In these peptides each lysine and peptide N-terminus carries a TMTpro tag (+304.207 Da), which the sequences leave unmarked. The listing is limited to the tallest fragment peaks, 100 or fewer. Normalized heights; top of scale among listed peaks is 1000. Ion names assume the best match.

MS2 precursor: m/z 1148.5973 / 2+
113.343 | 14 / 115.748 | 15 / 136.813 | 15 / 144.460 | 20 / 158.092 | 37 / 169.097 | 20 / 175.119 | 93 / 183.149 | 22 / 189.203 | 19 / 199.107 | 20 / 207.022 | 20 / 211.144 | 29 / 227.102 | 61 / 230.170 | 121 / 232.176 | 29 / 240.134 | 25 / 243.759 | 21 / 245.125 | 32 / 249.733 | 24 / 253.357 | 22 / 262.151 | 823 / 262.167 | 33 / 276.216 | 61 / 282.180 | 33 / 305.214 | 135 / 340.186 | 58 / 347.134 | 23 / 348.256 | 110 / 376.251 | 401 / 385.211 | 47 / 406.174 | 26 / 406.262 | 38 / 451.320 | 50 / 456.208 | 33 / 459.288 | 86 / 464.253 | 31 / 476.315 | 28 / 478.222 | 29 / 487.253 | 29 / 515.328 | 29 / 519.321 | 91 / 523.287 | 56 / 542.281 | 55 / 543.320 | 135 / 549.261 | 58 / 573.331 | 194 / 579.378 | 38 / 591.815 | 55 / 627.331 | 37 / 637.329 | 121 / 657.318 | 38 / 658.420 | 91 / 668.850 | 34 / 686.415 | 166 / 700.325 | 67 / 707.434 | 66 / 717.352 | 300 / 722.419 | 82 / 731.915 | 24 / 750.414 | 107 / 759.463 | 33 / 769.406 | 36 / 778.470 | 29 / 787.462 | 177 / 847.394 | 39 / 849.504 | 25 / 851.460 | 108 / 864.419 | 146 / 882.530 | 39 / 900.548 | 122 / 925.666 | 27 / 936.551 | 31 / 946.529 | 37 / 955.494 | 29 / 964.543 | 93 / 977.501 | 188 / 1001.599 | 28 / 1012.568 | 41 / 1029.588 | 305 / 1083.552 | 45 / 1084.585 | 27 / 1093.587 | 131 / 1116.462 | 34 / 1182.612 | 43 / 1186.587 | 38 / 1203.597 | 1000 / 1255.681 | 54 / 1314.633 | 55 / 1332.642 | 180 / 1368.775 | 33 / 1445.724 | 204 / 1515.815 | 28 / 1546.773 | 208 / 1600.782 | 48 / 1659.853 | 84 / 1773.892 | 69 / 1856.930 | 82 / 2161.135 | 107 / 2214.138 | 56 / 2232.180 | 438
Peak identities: y1-NH3 158.092, PA internal 169.097, y1 175.119, EP-CO internal 199.107, EP internal 227.102, PAA internal 240.134, y2-NH3 245.125, y2 262.151, tag ion 305.214, LEP internal 340.186, a1 348.256, b1 376.251, PAATD internal 456.208, b2-CH4SO 459.288, y4 478.222, PEIF internal 487.253, b2 523.287, y5 549.261, b3-CH4SO 573.331, b3 637.329, b4-CH4SO 686.415, y7-NH3 700.325, y7 717.352, a4 722.419, b4 750.414, b5-CH4SO 787.462, y8-NH3 847.394, b5 851.460, y8 864.419, b6-CH4SO 900.548, a6 936.551, b6-H2O 946.529, b6 964.543, y9 977.501, b7-CH4SO 1029.588, b7 1093.587, y11 1203.597, b9-CH4SO 1255.681, y12-H2O 1314.633, y12 1332.642, b10-CH4SO 1368.775, y13 1445.724, y14 1546.773, y15 1659.853, y16 1773.892, y17-CH4SO 1856.930
Best match: AM(ox)NLTLEPEIFPAATDSR (prob. 0.99)
PTMs: oxidation on M2
Formula: C94[13C]7H163N23[15N]2O33S
Mass error: +2.6 ppm
Explained intensity: 72%
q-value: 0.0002
From protein: Aminoacylase-1 (Acy1, Q99JW2)

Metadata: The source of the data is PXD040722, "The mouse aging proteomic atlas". Sample: Mus musculus. Sample conditions: strain: C57BL/6J; genotype: wild type; mixed in run: ages 6, 15, 24 and 30 months. Proteins were digested with trypsin. Data acquired on Orbitrap Fusion Lumos.